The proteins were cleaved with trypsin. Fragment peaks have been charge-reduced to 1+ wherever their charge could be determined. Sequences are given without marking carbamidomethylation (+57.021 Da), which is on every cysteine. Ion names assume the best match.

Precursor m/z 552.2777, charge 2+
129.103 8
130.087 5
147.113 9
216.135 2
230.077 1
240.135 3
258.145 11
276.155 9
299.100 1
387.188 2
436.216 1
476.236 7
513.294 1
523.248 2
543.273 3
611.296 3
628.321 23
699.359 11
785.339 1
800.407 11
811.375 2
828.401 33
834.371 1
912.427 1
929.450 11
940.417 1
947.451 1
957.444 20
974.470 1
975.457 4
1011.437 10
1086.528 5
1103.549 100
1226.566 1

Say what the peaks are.
y1+ +K (147.11) | y2+ +E (276.16) | y4+ +AE (476.24) | y7+ +GWD (834.37) | y8+ +L (947.45) | b4+ (513.29) | b5+ +D (628.32) | b6+ +A (699.36) | b7+ +E (828.40) | b8+ +E (957.44) | y1-H2O+ (129.10) | y1-NH3+ (130.09) | y2-H2O+ (258.15) | y3-H2O+ (387.19) | b5-NH3+ (611.30) | b7-NH3+ (811.38) | b8-NH3+ (940.42) | a7+ (800.41) | a8+ (929.45) | prec-H2O++ (543.27) | prec+ (1103.55)

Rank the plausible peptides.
{"RLGWDAEEK": 0.99}

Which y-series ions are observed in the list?
y1, y2, y4, y7 and y8.